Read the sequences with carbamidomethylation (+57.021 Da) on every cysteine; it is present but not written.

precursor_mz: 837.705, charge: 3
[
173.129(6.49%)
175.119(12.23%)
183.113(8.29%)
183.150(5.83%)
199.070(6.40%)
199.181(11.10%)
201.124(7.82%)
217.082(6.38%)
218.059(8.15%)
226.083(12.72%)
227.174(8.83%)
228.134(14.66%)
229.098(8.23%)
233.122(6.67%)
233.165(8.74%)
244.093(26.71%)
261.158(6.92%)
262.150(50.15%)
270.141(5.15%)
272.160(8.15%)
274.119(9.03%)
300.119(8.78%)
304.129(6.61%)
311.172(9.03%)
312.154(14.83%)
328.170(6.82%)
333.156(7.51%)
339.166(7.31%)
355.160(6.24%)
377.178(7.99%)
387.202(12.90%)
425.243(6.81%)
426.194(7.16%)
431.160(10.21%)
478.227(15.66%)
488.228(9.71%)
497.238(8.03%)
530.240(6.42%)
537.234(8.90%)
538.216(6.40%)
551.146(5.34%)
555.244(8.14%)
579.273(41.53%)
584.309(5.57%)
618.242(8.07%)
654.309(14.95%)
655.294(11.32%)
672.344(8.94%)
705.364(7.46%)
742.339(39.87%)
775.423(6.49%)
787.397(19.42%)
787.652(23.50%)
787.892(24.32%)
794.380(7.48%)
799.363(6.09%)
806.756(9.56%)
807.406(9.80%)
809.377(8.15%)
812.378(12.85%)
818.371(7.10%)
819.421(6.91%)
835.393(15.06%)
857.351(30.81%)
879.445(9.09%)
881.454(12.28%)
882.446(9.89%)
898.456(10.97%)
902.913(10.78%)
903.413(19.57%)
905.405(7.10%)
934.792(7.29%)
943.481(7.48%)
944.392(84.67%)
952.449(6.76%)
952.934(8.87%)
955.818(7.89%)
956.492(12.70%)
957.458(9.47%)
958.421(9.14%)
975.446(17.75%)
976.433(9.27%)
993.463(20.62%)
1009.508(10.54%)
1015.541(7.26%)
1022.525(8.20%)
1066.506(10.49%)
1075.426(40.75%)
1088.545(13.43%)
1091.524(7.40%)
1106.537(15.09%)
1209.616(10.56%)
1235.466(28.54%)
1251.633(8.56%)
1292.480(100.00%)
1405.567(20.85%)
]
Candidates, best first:
- ENISEVYSALLGCMSDYTTDSR (99%)
Mods: only the fixed ones
Explained intensity: 59%
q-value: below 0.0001
Order not shown by the fragments: E1-N2, I3-Y7, S8-A9
Interpreted peaks:
173.13	IS-28 internal
175.12	y1
183.11	IS-18 internal
199.07	SE-18 internal
199.18	LL-28 internal
201.12	IS internal
217.08	SE internal
218.06	GC internal
226.08	b2-18
227.17	LL internal
228.13	NI internal
244.09	b2
262.15	y2
272.16	SAL internal
339.17	b3-18
377.18	y3
426.19	b4-18
478.23	y4
538.22	y9(2+)
555.24	b5-18
579.27	y5
618.24	y10(2+)
654.31	b6-18
655.29	b6-17
742.34	y6
818.37	b7-17
835.39	b7
857.35	y7
905.41	b8-17
944.39	y8
975.45	b9-18
976.43	b9-17
993.46	b9
1075.43	y9
1088.55	b10-18
1106.54	b10
1235.47	y10
1292.48	y11
1405.57	y12

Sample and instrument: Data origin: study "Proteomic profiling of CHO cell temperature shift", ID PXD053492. organism=Cricetulus griseus. Sample conditions: strain: CHO-K1 (monoclonal antibody producing); material: cells; medium: SFM-II; treatment: 37 °C (no shift). Enzyme: trypsin. Mass spectrometer Orbitrap Eclipse, fragmentation HCD.